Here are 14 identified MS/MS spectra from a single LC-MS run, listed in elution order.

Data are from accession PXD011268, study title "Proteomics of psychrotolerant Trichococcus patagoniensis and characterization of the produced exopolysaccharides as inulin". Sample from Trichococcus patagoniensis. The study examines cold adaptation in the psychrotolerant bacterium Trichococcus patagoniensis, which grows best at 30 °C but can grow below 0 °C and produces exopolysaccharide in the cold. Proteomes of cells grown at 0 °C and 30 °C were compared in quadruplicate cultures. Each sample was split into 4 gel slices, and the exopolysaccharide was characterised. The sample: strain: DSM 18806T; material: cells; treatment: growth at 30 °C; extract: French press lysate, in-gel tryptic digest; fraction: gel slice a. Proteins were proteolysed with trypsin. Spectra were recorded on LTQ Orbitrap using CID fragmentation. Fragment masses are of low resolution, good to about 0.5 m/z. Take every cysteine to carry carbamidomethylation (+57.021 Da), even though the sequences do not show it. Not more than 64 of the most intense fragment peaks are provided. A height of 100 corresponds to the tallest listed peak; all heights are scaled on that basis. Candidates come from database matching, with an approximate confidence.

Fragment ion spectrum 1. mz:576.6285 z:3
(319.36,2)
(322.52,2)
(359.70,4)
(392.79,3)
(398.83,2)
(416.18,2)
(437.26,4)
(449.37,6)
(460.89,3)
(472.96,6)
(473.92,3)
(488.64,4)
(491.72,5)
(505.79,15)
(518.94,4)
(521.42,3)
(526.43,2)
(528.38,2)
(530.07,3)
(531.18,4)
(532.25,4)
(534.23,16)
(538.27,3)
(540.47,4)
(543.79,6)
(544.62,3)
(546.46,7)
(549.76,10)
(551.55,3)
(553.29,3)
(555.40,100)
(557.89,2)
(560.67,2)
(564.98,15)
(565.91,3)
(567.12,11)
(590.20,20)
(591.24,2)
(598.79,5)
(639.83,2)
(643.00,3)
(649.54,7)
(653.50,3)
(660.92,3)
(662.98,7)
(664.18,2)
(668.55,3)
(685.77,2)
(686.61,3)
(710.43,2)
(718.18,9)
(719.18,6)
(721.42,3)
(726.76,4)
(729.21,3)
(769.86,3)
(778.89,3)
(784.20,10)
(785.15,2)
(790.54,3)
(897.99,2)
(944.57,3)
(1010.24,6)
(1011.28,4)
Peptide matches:
1) M[+15.9949]QQKHDLIKGM[+15.9949]NPR (99%)
Modified residues: oxidation on M1 and oxidation on M11 | From protein: ATP-dependent DNA helicase (C8U37_10698, A0A2T5IMH2) | Location: 1-14 | Neutral mass: 1726.864 Da | Order taken from the database: M1-K4, H5-D6, G10-R14
Explained peaks: 590.20: y5 | 505.79: b8(2+) | 784.20: b6 | 718.18: y6 | 532.25: b4 | 591.24: y5 13C | 785.15: b6 13C

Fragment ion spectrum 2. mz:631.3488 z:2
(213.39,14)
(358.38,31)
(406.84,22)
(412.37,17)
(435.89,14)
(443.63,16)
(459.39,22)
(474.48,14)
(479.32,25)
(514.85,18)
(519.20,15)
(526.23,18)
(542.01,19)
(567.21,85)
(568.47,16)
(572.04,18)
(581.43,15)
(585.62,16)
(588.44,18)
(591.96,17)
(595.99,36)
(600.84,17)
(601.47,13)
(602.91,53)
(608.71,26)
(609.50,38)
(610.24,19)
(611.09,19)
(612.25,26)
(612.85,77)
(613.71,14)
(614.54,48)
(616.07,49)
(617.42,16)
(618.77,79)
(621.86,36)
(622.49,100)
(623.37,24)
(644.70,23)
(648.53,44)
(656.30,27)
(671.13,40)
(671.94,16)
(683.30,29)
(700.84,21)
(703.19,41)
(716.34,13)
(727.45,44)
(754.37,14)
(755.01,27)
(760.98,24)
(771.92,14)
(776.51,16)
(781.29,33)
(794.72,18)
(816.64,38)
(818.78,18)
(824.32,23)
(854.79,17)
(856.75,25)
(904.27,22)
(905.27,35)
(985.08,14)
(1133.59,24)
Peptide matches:
1) KYQDIGAKNPK (90%)
Modified residues: none | From protein: ATP-dependent zinc metalloprotease FtsH (ftsH, A0A2T5IJV2) | Location: 209-219 | Neutral mass: 1260.683 Da | Order taken from the database: Y2-D4, G6-A7, N9-K11
Explained peaks: 622.49: prec-H2O(2+) | 614.54: y6 | 648.53: b5 | 727.45: y7 | 358.38: y3 | 1133.59: y10 | 776.51: b7

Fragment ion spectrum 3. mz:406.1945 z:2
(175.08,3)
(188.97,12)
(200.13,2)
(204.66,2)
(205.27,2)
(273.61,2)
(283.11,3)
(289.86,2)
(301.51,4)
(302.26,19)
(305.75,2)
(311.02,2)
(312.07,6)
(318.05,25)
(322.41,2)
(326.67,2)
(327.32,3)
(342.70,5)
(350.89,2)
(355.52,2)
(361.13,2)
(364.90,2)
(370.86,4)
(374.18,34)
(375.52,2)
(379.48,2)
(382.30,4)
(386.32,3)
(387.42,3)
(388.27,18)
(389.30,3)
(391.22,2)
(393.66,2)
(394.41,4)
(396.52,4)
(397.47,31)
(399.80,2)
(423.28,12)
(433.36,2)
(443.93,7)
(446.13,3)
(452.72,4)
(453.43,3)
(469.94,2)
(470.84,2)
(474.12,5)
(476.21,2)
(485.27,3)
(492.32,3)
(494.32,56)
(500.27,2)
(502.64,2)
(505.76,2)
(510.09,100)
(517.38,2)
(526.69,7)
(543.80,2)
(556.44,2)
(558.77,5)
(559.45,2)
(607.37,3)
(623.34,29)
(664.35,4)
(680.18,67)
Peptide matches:
1) MGISTM[+15.9949]R (99%)
Modified residues: oxidation on M6 | From protein: Glutamate synthase (NADH) large subunit (C8U37_10539, A0A2T5IMV9) | Location: 734-740 | Neutral mass: 810.374 Da | Order taken from the database: T5-M6
Explained peaks: 510.09: y4 | 680.18: y6 | 397.47: prec-H2O(2+) | 623.34: y5 | 302.26: b3 | 188.97: b2 | 423.28: y3 | 175.08: y1

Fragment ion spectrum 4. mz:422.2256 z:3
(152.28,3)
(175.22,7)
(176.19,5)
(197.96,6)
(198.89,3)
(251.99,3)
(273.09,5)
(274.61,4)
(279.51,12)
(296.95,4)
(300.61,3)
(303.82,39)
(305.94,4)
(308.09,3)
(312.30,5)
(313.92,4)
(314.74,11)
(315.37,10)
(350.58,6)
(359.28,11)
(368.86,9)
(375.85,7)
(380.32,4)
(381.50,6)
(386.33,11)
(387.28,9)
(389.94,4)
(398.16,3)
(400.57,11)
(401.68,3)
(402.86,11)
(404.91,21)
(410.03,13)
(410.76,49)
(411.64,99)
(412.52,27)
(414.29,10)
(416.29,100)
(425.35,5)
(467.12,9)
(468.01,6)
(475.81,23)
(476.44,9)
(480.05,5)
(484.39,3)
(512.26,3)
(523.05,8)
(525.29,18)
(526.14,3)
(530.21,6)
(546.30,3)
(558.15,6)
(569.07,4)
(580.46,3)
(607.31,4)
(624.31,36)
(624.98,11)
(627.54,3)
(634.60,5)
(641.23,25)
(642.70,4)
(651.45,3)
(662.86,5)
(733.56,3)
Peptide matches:
1) QSVQSEGKFVR (99%)
Modified residues: none | From protein: Elongation factor G (fusA, A0A2T5IP98) | Location: 488-498 | Neutral mass: 1263.655 Da | Order taken from the database: Q1-S2, G7-V10
Explained peaks: 416.29: prec-H2O(3+) | 411.64: y7(2+) | 303.82: y5(2+) | 641.23: b6-H2O | 475.81: y8(2+) | 525.29: y9(2+) | 402.86: y7-H2O(2+) | 175.22: y1 | 530.21: b5

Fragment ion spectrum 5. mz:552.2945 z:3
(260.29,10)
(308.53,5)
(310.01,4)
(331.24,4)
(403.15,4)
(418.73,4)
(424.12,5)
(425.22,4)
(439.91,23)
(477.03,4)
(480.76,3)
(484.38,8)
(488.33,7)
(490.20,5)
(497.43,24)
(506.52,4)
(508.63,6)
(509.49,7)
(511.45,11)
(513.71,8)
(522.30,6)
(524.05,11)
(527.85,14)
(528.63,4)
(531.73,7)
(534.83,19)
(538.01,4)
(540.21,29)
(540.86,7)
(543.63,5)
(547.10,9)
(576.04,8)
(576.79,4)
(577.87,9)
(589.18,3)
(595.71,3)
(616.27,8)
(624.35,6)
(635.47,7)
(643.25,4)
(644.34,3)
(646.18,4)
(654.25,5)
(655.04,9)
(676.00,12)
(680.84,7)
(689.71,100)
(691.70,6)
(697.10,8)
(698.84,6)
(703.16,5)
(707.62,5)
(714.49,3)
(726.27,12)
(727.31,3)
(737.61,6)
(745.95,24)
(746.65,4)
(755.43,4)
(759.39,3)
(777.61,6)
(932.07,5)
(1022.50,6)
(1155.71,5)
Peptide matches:
1) QIKYEDFDKVELK (99%)
Modified residues: none | From protein: Methionine--tRNA ligase (metG, A0A2T5IPC9) | Location: 565-577 | Neutral mass: 1653.862 Da | Order taken from the database: Q1-I2, K3-E5, F7-D8, V10-E11, L12-K13
Explained peaks: 689.71: b11-H2O(2+) or b11-NH3(2+) | 745.95: b12-H2O(2+) | 497.43: y8(2+) | 439.91: y7(2+) | 511.45: b8-H2O(2+) | 260.29: y2 | 616.27: y5 | 488.33: y4 | 707.62: y11(2+) | 759.39: b6-H2O

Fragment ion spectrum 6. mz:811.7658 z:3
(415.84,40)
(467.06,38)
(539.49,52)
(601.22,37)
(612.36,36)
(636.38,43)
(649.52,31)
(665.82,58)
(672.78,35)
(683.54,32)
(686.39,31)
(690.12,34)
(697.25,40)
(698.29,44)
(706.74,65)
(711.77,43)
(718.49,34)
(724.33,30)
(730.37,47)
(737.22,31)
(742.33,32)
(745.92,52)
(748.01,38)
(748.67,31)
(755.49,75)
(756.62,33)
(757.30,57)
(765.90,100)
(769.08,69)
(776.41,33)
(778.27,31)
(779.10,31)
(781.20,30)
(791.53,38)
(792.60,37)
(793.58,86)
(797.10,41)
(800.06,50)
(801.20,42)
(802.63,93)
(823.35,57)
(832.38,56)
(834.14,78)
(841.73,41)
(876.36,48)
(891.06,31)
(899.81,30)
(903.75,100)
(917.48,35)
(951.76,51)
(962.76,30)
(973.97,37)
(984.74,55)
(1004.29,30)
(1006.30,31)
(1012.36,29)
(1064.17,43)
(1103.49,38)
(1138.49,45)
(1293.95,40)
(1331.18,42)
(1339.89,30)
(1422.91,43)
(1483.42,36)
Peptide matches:
1) VLKNPQSIAAPIVQAAYEDSYR (90%)
Modified residues: none | From protein: S1 motif domain-containing protein (C8U37_10567, A0A2T5IMY0) | Location: 259-280 | Neutral mass: 2432.276 Da | Order taken from the database: V1-S7, I8-A9, P11-A15, Y17-R22
Explained peaks: 903.75: y7 | 834.14: y15(2+) | 706.74: y12(2+) | 832.38: y6 | 951.76: b9 | 742.33: y13(2+)

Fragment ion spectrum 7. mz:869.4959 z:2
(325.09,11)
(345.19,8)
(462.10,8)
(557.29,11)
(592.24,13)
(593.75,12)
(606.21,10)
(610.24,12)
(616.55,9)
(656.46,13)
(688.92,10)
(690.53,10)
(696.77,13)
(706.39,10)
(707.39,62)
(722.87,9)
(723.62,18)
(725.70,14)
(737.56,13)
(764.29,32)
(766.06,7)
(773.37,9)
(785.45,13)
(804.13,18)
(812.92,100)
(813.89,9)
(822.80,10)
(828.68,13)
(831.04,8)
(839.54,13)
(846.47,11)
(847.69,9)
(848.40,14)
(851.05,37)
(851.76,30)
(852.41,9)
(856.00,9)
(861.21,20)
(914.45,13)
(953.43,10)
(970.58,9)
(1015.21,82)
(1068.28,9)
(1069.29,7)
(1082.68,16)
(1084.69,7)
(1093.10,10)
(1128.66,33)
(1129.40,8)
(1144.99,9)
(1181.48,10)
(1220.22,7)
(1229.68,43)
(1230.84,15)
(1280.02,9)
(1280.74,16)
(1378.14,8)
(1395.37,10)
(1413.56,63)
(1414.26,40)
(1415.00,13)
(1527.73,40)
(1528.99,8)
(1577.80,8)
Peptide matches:
1) IPNPSTITEEVIVVAR (99%)
Modified residues: none | From protein: Phosphoenolpyruvate-protein phosphotransferase (C8U37_10192, A0A2T5IR09) | Location: 148-163 | Neutral mass: 1736.977 Da | Order taken from the database: P4-S5, I12-V13, V14-R16
Explained peaks: 812.92: y15(2+) | 1015.21: y9 | 1413.56: y13 | 707.39: y13(2+) | 1229.68: y11 | 1527.73: y14 | 1128.66: y10 | 764.29: y14(2+) | 723.62: b7 | 1082.68: b10 | 1230.84: y11 13C | 914.45: y8 | 592.24: b6-H2O | 656.46: y6 | 785.45: y7 | 610.24: b6 | 325.09: b3 | 557.29: y5 | 1181.48: b11 | 706.39: b7-NH3 | 953.43: b9 | 345.19: y3

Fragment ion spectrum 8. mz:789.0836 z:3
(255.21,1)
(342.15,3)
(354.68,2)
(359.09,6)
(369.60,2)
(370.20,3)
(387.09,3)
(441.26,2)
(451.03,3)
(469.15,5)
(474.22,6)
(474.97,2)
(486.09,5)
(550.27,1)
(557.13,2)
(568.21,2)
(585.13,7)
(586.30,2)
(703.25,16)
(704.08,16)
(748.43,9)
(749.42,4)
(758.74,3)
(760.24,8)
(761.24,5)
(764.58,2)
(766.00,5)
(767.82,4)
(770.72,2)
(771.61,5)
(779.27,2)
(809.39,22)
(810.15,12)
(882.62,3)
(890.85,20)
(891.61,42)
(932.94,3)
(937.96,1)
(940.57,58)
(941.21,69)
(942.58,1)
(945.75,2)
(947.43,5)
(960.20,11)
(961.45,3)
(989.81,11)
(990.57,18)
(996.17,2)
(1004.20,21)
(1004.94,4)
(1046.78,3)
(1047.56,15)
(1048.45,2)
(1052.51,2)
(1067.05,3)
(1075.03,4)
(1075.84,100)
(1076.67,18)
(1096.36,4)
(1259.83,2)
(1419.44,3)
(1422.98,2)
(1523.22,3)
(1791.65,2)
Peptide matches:
1) SKGNVVYPDMLVDRFGLDALR (99%)
Modified residues: none | From protein: Methionine--tRNA ligase (metG, A0A2T5IPC9) | Location: 314-334 | Neutral mass: 2364.229 Da | Order taken from the database: S1-K2, P8-D9, M10-D13, R14-D18, A19-R21
Explained peaks: 1075.84: y19(2+) | 940.57: y16(2+) | 809.39: y14(2+) | 1004.20: b18(2+) | 890.85: y15(2+) | 703.25: y12(2+) | 960.20: b9 | 989.81: y17(2+) | 748.43: b7 | 585.13: b6 | 359.09: y3 | 486.09: b5 | 947.43: y8 | 749.42: b7 13C | 1046.78: y18(2+) | 342.15: y3-NH3 | 387.09: b4 | 568.21: b6-NH3 | 586.30: b6 13C

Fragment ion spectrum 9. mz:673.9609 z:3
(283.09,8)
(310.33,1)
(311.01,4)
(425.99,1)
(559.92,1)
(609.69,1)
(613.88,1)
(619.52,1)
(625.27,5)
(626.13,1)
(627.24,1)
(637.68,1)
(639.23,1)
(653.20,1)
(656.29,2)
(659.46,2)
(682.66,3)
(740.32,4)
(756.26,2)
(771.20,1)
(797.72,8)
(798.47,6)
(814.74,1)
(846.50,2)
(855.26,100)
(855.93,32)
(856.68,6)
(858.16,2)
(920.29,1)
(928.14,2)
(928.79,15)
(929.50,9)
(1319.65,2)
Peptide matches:
1) YFDDDDMWNRAEAMLK (90%)
Modified residues: none | From protein: Threonine--tRNA ligase (thrS, A0A2T5IQX5) | Location: 433-448 | Neutral mass: 2018.861 Da | Order taken from the database: Y1-F2, M7-K16
Explained peaks: 855.26: y14(2+) | 928.79: y15(2+) or b15-NH3(2+) | 797.72: y13(2+) | 283.09: a2 | 625.27: y10(2+) | 311.01: b2 | 740.32: y12(2+) | 682.66: y11(2+) | 656.29: b5

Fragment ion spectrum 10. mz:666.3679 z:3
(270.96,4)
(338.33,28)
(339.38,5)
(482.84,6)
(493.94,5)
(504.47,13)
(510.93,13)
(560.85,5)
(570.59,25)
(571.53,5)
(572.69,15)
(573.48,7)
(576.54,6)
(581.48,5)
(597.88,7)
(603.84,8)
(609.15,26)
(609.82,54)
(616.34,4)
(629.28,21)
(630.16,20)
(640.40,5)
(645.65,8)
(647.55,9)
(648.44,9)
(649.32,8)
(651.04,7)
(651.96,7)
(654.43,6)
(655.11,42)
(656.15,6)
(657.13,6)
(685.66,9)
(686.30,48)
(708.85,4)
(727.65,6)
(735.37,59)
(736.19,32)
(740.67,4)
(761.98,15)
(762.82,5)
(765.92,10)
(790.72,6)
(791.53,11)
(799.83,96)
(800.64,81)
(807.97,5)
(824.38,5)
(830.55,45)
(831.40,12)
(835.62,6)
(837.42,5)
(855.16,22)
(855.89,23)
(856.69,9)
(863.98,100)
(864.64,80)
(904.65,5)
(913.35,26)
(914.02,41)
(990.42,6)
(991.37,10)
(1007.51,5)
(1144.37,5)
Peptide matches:
1) GNVQEVLLHGLEKLEYR (99%)
Modified residues: none | From protein: Glutamine--fructose-6-phosphate aminotransferase [isomerizing] (glmS, A0A2T5INW7) | Location: 11-27 | Neutral mass: 1996.082 Da | Order taken from the database: L8-H9, G10-L11, K13-L14, Y16-R17
Explained peaks: 863.98: y14(2+) | 799.83: y13(2+) | 735.37: y12(2+) | 609.82: y15(3+) | 686.30: y11(2+) | 830.55: b15(2+) | 338.33: y2 | 913.35: y15(2+) | 855.16: y14-H2O(2+) | 629.28: y10(2+) | 504.47: y8(2+) | 765.92: b14(2+) | 647.55: y16(3+) | 645.65: b12(2+) | 837.42: y6 | 1007.51: y8 | 270.96: b3

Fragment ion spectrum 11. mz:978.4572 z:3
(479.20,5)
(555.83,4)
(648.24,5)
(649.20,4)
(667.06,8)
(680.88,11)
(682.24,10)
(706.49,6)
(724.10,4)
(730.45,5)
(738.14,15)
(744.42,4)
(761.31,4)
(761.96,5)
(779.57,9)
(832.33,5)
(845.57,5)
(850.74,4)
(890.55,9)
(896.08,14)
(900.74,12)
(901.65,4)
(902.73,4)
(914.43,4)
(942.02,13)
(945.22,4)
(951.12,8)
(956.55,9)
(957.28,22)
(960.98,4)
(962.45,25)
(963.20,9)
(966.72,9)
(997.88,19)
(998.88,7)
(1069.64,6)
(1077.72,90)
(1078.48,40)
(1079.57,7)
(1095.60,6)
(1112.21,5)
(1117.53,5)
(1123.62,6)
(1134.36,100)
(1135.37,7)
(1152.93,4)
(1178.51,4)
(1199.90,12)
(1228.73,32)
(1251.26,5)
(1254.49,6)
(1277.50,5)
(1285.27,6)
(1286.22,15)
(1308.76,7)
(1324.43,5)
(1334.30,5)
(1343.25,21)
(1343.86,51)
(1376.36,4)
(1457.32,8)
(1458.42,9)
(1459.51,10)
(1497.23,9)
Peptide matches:
1) TFDNGMICASEQAAIVDSEIYDEVKK (90%)
Modified residues: only the fixed ones | From protein: Aldehyde-alcohol dehydrogenase (C8U37_1337, A0A2T5I843) | Location: 251-276 | Neutral mass: 2932.350 Da | Order taken from the database: T1-F2, D3-N4, S10-D17, S18-K26
Explained peaks: 1134.36: y20(2+) | 1228.73: y22(2+) | 962.45: y17(2+) | 1343.25: y24(2+) | 997.88: y18(2+) | 896.08: y24(3+) | 1199.90: y21(2+) | 779.57: b7 | 648.24: b6-H2O | 555.83: y9(2+) | 761.31: b7-H2O

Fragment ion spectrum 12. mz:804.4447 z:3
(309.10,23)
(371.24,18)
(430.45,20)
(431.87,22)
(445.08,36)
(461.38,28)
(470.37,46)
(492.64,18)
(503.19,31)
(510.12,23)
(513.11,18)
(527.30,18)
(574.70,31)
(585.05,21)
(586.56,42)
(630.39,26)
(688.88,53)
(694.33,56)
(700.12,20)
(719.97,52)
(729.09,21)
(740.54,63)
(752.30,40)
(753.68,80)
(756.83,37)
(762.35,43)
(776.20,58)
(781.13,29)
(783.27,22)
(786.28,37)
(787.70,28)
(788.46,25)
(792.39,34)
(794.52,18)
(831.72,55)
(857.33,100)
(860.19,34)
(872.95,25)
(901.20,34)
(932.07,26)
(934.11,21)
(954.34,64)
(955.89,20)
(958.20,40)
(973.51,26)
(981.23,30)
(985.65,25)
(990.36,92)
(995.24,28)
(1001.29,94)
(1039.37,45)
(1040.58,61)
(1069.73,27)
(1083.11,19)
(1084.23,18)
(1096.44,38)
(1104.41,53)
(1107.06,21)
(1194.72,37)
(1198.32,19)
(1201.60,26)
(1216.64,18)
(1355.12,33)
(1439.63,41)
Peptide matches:
1) ALATIDLDSPVTLQLDELAVEGK (90%)
Modified residues: none | From protein: DNA polymerase I (polA, A0A2T5IQV1) | Location: 248-270 | Neutral mass: 2410.312 Da | Order taken from the database: A1-I5, D6-L7, D8-S9, P10-V11, T12-Q14, D16-L18, V20-E21, G22-K23
Explained peaks: 857.33: y16(2+) | 990.36: b19(2+) | 1104.41: b21(2+) | 719.97: b14(2+) | 470.37: b5 | 1096.44: b11 | 756.83: y14(2+) | 860.19: y8 | 503.19: y5 | 1069.73: y20-H2O(2+) | 973.51: y9

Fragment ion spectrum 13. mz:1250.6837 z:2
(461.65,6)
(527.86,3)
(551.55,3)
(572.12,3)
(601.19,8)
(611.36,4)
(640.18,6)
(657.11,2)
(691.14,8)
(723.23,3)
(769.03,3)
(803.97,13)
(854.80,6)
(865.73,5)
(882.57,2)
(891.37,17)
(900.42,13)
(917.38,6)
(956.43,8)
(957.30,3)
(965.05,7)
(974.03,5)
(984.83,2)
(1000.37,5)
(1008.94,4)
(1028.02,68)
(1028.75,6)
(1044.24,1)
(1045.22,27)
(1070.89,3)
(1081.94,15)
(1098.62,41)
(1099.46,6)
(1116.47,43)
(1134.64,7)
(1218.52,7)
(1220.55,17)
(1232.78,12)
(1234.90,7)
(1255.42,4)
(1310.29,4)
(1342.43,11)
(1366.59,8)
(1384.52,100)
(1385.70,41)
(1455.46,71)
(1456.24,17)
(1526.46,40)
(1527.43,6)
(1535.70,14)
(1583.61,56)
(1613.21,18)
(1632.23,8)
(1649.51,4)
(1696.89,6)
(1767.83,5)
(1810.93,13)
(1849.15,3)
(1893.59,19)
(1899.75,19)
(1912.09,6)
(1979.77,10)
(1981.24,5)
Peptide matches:
1) FLNTLTNLGAAPEPNLTVLWSTK (90%)
Modified residues: none | From protein: Formate acetyltransferase (C8U37_10827, A0A2T5IKY9) | Location: 345-367 | Neutral mass: 2499.353 Da | Order taken from the database: F1-T6, P12-E13, P14-T17, V18-L19, W20-K23
Explained peaks: 1384.52: y12 | 1455.46: y13 | 1583.61: y15 | 1116.47: b11 | 1385.70: y12 13C | 1526.46: y14 | 1045.22: b10 | 1535.70: b15-H2O | 1810.93: y17 | 900.42: b8-NH3 | 803.97: b7 | 1342.43: b13 | 1979.77: b19 | 956.43: y18(2+) or b9-H2O | 1366.59: y12-H2O | 1527.43: y14 13C | 917.38: b8 | 1767.83: b17 | 1649.51: b16-NH3 | 572.12: b5-NH3 | 1044.24: y9-NH3

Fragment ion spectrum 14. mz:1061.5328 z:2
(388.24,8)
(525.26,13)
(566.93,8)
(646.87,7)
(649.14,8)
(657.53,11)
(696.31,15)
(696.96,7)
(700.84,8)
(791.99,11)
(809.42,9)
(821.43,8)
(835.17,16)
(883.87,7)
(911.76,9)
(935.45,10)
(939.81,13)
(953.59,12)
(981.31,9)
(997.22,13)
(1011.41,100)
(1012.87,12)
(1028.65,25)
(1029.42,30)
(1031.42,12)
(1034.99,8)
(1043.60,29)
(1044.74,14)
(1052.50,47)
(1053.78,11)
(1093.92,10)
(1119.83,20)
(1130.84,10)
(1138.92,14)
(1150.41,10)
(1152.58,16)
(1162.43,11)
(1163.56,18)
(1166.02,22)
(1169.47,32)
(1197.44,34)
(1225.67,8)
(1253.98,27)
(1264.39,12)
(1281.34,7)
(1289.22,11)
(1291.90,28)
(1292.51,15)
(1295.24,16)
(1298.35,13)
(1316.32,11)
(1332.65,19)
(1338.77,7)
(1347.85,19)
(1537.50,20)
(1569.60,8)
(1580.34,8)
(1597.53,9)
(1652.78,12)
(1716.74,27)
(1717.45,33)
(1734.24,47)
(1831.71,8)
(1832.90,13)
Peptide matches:
1) QDILDEIENVEWLHPSGK (99%)
Modified residues: none | From protein: Isoleucine--tRNA ligase (ileS, A0A2T5IR36) | Location: 419-436 | Neutral mass: 2121.051 Da | Order taken from the database: Q1-D2, E6-I7, E8-V10, W12-L13, S16-K18
Explained peaks: 1169.47: b10 | 1716.74: b14-H2O | 1537.50: y13 | 1295.24: y11 | 525.26: y5 | 939.81: y16(2+) | 1298.35: b11 | 1652.78: y14 | 809.42: b7-H2O | 1597.53: b13 | 1831.71: b15 | 388.24: y4 | 566.93: b5-H2O | 1569.60: a13 | 1281.34: b11-NH3 | 883.87: y15(2+) | 696.96: b6-NH3